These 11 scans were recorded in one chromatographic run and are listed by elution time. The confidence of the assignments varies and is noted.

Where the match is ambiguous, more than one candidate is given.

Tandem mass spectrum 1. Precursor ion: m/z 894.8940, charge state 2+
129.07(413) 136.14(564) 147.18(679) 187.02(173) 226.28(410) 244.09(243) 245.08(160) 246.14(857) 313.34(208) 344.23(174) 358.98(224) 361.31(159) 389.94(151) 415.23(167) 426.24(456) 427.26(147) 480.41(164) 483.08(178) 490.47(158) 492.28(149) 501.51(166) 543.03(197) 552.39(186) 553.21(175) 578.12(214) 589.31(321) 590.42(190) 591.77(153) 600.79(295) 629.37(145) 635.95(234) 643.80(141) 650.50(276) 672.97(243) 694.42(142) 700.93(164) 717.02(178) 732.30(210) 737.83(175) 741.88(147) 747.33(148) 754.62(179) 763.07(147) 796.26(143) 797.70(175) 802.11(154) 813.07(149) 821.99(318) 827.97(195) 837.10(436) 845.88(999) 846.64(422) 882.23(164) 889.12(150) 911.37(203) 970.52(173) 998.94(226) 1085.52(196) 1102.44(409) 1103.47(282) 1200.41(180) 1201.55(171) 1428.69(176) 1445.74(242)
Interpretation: RSS(ph)IGSQDSSDVEDVK, low, 45%; RS(ph)SIGSQDSSDVEDVK, very low, 35%; RSSIGS(ph)QDSSDVEDVK, very low, 20%
Precursor neutral mass: 1787.773 Da
Peak assignments, assuming the first:
129.07	a1
147.18	y1
244.09	b2
246.14	y2
361.31	y3
426.24	b4-H3PO4
427.26	b4-H3PO4 13C
589.31	y5
796.26	b7
821.99	b15++
845.88	precursor-H3PO4++
911.37	b8
1085.52	b10
1102.44	b11-H3PO4
1200.41	b11
1428.69	b13

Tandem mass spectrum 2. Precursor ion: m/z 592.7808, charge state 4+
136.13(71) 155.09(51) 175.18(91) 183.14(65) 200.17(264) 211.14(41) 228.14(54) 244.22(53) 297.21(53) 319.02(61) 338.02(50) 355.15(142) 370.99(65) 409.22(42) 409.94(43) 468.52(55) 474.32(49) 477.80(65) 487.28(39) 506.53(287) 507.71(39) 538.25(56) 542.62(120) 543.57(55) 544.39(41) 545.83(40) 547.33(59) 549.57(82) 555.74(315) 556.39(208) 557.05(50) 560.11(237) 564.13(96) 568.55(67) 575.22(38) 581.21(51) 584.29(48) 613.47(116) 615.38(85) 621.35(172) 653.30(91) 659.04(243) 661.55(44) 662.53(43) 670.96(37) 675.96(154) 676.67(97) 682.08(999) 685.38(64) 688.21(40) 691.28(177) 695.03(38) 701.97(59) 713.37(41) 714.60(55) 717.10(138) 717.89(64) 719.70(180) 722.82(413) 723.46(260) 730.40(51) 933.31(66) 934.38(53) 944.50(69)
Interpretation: NLS(ph)LSRDNYDVGHSNEGVRR, medium, 65%; NLSLS(ph)RDNYDVGHSNEGVRR, very low, 25%; NLSLSRDNY(ph)DVGHSNEGVRR, very low, 5%
Precursor neutral mass: 2367.094 Da
Peak assignments, assuming the first:
136.13	Imm-Y
175.18	y1
200.17	a2
211.14	b2-NH3
228.14	b2
297.21	b3-H3PO4
487.28	y4
506.53	y9++
555.74	y10++
613.47	y11++
653.30	b6-H3PO4
659.04	b12-H3PO4++ or y17+++
682.08	y18-H3PO4+++
695.03	y12++
713.37	y6-NH3
730.40	y6

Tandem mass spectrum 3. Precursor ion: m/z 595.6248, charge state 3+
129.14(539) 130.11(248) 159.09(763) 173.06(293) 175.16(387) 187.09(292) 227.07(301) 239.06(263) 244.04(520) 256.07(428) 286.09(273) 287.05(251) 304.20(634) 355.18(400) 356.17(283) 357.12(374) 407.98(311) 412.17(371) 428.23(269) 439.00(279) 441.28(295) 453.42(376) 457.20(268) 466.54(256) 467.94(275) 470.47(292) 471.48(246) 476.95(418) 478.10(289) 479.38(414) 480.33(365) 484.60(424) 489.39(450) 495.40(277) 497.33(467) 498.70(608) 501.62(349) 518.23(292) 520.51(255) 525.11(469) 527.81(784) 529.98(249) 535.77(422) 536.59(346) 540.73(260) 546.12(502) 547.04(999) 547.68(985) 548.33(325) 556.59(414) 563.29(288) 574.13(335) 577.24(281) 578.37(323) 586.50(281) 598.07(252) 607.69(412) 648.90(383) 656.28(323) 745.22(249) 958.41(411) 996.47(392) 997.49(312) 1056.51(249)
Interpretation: VSSVTAAIGSS(ph)PTKDER, fairly high, 85%; VSSVTAAIGS(ph)SPTKDER, very low, 10%
Intensity explained: 15%
Precursor neutral mass: 1783.853 Da
Peak assignments, assuming the first:
159.09	a2
175.16	y1
187.09	b2
286.09	y2-H2O
304.20	y2
428.23	b10-H2O++
563.29	precursor-H3PO4+++
656.28	y12++
745.22	y6
1056.51	y9

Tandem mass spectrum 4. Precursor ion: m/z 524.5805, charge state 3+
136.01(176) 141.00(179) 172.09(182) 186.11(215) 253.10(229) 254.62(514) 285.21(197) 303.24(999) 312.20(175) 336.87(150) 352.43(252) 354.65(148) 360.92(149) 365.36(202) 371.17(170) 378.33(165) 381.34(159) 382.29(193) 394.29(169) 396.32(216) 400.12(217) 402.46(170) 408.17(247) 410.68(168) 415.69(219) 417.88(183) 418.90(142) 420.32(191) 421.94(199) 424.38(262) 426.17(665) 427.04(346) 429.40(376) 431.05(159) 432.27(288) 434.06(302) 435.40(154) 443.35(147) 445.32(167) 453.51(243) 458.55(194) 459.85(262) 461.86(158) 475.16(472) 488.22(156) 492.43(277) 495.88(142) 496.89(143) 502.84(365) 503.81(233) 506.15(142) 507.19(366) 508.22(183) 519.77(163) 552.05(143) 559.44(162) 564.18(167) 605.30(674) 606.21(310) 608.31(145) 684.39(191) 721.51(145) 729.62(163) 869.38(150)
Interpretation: GGAGNIFHDPHLT(ph)R, high, 99%
Intensity explained: 33%
Precursor neutral mass: 1570.720 Da
Peak assignments:
186.11	b3
254.62	y4-H3PO4++
303.24	y5-H3PO4++
371.17	y3-H3PO4
426.17	b9-H2O++
429.40	y7-H3PO4++
434.06	b13-H3PO4+++
435.40	b9++
502.84	y8-H3PO4++
552.05	y8++ or b11++
605.30	y5-H3PO4
608.31	y9++
729.62	y12++
869.38	b9

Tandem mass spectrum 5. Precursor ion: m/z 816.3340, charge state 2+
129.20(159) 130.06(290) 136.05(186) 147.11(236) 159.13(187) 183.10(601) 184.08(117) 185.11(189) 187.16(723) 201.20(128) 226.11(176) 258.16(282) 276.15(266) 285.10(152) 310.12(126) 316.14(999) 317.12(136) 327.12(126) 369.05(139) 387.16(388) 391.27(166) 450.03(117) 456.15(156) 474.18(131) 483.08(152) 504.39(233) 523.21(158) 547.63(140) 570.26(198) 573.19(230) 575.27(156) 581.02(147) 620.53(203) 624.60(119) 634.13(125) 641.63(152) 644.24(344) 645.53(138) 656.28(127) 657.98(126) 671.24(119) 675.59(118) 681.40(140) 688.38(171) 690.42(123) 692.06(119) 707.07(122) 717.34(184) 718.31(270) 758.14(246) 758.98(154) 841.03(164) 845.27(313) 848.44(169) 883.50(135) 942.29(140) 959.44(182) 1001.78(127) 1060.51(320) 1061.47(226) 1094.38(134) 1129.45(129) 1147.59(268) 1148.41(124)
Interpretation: (ac)-SADASTNSNAS(ph)LDEK, fairly high, 95%
Intensity explained: 46%
Precursor neutral mass: 1630.653 Da
Peak assignments:
129.20	y1-H2O
130.06	b1
147.11	y1
183.10	b2-H2O
201.20	b2
258.16	y2-H2O
276.15	y2
316.14	b3
387.16	b4
391.27	y3
456.15	b5-H2O
474.18	b5
504.39	y4
575.27	b6
644.24	y6-H3PO4
671.24	y5
845.27	y8-H3PO4
959.44	y9-H3PO4
1060.51	y10-H3PO4
1061.47	y10-H3PO4 13C
1147.59	y11-H3PO4
1148.41	y11-H3PO4 13C

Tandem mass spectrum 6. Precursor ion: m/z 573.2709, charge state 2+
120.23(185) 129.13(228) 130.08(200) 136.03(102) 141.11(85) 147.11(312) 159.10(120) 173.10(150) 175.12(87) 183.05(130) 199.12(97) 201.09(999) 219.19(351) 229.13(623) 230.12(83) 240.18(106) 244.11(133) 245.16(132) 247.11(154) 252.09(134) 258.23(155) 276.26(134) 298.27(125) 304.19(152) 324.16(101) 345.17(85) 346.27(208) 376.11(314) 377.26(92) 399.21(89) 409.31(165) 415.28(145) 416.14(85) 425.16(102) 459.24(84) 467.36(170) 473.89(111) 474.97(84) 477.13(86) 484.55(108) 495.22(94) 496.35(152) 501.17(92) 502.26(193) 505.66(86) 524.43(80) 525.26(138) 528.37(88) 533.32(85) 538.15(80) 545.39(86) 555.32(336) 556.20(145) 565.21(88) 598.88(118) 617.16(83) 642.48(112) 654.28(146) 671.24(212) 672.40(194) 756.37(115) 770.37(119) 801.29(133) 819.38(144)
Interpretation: DIFVASS(ph)AQK, medium, 80%; DIFVAS(ph)SAQK, very low, 20%
Precursor neutral mass: 1144.527 Da
Peak assignments, assuming the first:
120.23	Imm-F
129.13	y1-H2O
147.11	y1
201.09	a2
229.13	b2
346.27	y3
376.11	b3
377.26	b3 13C
415.28	y4-H3PO4
459.24	y8++
495.22	y4-H2O
502.26	y5-H3PO4
524.43	precursor-H3PO4++
654.28	y6-NH3
671.24	y6
770.37	y7
819.38	y8-H3PO4

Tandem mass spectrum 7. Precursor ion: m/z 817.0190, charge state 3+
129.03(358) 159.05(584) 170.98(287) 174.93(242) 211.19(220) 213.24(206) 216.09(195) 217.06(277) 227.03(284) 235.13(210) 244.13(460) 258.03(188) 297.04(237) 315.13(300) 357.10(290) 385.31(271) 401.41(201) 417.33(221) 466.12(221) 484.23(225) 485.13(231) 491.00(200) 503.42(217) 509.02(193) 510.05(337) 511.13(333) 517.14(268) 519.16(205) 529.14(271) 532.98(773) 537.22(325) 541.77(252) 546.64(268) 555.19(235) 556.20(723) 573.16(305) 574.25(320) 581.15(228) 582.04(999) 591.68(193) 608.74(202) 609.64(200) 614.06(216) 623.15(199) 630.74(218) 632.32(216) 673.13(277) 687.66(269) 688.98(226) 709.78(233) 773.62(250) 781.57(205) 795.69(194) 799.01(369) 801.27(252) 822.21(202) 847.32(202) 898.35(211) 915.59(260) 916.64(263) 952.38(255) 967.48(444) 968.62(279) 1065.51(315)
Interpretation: SGVNTLDTSSSS(ph)APPS(ph)EASEPLR, very low, 10%; SGVNTLDTSS(ph)SSAPPS(ph)EASEPLR, very low, 10%; SGVNT(ph)LDTSSSSAPPS(ph)EASEPLR, very low, 10%; SGVNTLDTS(ph)SSSAPPS(ph)EASEPLR, very low, 10%; none of these, low, 60%
Precursor neutral mass: 2448.035 Da
Peak assignments, assuming the first:
216.09	a3
244.13	b3
385.31	y3
401.41	y7++
532.98	y10-H3PO4++
582.04	y10++
608.74	b12++
967.48	y9-H3PO4
1065.51	y9

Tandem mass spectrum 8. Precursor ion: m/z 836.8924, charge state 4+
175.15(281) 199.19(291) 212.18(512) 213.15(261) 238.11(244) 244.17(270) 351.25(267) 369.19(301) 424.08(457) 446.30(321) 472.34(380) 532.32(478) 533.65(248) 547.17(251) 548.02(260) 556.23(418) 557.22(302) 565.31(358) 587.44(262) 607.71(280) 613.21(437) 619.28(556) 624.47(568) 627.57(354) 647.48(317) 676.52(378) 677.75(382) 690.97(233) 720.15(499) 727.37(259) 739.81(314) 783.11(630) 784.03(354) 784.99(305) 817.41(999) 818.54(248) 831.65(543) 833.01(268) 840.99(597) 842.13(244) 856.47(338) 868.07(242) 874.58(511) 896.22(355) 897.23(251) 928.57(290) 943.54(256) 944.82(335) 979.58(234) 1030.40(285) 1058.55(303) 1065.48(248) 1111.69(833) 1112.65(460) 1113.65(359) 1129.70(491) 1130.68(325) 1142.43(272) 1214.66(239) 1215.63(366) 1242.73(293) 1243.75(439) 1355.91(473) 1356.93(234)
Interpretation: LNLHPTPTPGTIIPNPDSS(ph)PSSGS(ph)PTSSAAQR, medium, 75%; LNLHPTPTPGTIIPNPDS(ph)SPSSGS(ph)PTSSAAQR, very low, 15%
Precursor neutral mass: 3343.540 Da
Peak assignments, assuming the first:
175.15	y1
532.32	y5
619.28	y6
676.52	b6
727.37	b14++
817.41	y8
818.54	y8 13C
874.58	b8
943.54	y10-H3PO4
1030.40	y11-H3PO4
1065.48	b20++
1129.70	b11
1130.68	b11 13C
1214.66	y13-H3PO4
1215.63	y12
1242.73	b12
1355.91	b13
1356.93	b13 13C

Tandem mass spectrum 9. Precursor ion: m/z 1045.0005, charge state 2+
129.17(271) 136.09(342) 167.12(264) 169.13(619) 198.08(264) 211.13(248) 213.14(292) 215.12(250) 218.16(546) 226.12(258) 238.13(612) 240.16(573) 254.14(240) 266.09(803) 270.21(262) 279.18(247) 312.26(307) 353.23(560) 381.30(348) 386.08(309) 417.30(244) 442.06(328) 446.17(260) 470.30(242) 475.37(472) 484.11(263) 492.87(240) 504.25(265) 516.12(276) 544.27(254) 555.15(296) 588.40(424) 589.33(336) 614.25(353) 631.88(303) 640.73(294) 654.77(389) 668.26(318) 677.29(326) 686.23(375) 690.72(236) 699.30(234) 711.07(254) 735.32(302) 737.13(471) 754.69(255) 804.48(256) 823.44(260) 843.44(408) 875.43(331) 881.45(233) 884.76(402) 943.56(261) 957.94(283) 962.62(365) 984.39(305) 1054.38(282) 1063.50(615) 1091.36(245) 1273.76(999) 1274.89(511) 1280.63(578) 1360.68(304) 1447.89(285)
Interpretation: YDS(ph)PVSSPITSASELGSIAK, high, 98%
Intensity explained: 31%
Precursor neutral mass: 2087.986 Da
Peak assignments:
129.17	y1-H2O
218.16	y2
279.18	b2
446.17	b3
475.37	y5
544.27	b5-H3PO4
588.40	y6
614.25	a5
699.30	y7-H2O
711.07	b6-H2O
804.48	y8
875.43	y9
962.62	y10
1063.50	y11
1273.76	y13
1274.89	y13 13C
1360.68	y14
1447.89	y15

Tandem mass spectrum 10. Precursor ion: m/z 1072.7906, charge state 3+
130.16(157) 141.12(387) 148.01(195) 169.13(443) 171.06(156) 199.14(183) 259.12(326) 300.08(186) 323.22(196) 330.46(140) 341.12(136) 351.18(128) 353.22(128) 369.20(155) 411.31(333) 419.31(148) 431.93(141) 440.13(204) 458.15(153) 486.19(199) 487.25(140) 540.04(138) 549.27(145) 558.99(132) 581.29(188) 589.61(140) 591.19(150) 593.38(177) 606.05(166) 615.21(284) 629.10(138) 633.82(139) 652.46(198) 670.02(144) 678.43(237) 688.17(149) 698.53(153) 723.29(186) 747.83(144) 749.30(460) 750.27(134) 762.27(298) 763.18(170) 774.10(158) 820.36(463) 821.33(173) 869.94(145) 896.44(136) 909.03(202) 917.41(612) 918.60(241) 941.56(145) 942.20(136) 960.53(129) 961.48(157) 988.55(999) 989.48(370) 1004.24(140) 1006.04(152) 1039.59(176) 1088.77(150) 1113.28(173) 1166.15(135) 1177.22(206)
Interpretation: APPPKEEPAAPTSTATNMFSALM(ox)GES(ph)DDEE, low, 55%; APPPKEEPAAPTSTATNMFS(ph)ALM(ox)GESDDEE, very low, 15%; none of these, very low, 30%
Precursor neutral mass: 3215.350 Da
Peak assignments, assuming the first:
141.12	a2
148.01	y1
169.13	b2
723.29	b15++
749.30	b7
750.27	b7 13C
762.27	y7-H3PO4
763.18	y7-H3PO4 13C
774.10	b16++
896.44	b18++
917.41	b9
918.60	b9 13C
988.55	b10
989.48	b10 13C

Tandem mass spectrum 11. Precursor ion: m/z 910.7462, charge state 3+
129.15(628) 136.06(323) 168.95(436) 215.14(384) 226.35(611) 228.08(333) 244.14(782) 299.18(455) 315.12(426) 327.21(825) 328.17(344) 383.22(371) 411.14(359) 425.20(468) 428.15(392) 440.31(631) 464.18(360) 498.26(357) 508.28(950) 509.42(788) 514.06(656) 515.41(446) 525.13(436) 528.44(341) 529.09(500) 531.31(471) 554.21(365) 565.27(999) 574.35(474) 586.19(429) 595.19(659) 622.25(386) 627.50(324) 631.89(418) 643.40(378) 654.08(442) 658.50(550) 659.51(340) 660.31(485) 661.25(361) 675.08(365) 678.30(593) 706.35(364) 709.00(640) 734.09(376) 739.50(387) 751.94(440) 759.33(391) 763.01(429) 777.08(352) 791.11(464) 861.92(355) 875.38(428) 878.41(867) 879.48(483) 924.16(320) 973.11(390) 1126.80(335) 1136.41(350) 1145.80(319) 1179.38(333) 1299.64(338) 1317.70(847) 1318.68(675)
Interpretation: DQTDASSAS(ph)NNELPNDLSIITETSK, very low, 30%; DQTDAS(ph)SASNNELPNDLSIITETSK, very low, 30%; DQTDASS(ph)ASNNELPNDLSIITETSK, very low, 25%; none of these, very low, 15%
Precursor neutral mass: 2729.217 Da
Peak assignments, assuming the first:
244.14	b2
464.18	y4
531.31	b5
565.27	y5
658.50	b13-H3PO4++
678.30	y6
1136.41	y21++
1317.70	y12
1318.68	y12 13C

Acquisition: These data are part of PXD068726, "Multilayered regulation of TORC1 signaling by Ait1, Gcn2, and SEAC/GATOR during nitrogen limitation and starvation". Taxon: Saccharomyces cerevisiae. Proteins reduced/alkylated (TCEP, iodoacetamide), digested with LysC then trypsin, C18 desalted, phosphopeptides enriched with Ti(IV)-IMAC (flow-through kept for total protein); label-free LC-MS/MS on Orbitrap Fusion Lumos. Proteolysis: trypsin. Run on Orbitrap Fusion Lumos. Expect fragment mass errors of up to 0.5 m/z.